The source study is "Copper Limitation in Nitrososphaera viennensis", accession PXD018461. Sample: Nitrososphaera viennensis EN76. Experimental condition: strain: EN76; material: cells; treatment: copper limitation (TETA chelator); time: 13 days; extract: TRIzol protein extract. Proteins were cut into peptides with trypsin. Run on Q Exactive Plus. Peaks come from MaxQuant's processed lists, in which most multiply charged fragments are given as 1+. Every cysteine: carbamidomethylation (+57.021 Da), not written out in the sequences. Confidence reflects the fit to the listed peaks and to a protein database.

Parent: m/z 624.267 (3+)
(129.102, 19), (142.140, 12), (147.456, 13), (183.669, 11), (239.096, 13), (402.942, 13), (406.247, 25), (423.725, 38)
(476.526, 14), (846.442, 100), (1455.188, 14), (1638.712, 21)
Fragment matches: {"y1-H2O": 129.102, "y3": 406.247, "y7++": 423.725, "y7": 846.442}
Candidate: AGM[Oxidation]TGMDDTEPDDIKMK 30% or AGMTGM[Oxidation]DDTEPDDIKMK 30%
Too few site-determining ions to place the modification firmly.
Measured neutral mass: 1869.779 Da